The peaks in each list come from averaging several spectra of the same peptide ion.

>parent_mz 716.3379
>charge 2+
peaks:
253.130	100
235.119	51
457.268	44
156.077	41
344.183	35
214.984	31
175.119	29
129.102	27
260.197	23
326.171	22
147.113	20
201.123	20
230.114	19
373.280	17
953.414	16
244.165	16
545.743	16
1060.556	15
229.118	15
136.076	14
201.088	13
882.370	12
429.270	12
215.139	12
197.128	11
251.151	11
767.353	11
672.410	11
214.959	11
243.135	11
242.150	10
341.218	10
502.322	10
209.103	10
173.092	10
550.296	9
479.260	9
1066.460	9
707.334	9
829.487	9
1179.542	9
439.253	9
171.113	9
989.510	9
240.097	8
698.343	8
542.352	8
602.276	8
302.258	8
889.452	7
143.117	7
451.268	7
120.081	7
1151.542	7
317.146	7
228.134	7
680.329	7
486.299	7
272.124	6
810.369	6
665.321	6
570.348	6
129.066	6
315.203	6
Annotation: 253.130 (y(2)+) | 235.119 (y(2)-H2O+) | 156.077 (y(1)+) | 201.123 (a(2)+) | 953.414 (y(9)+) | 545.743 (y(10)++) | 229.118 (b(2)+) | 882.370 (y(8)+) | 767.353 (y(7)+) | 550.296 (b(5)+) | 479.260 (b(4)+) | 1066.460 (b(10)+) | 707.334 (precursor-H2O++) | 1179.542 (b(11)+) | 602.276 (y(11)++) | 451.268 (a(4)+) | 1151.542 (a(11)+) | 665.321 (b(6)+)
Putative IDs: {"EVLHADSGPC[+57.0215]LPH": 0.99}
Modified residues: carbamidomethylation on C10
Formula: C61H94N18O20S
Theoretical neutral mass: 1430.6612 Da
Explained intensity: 37%
Bonds covered: 8 of 12
Residues the ladder does not order: E1-V2, S7-C10

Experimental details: The sample under study is from Escherichia coli. Ions fragmented via HCD.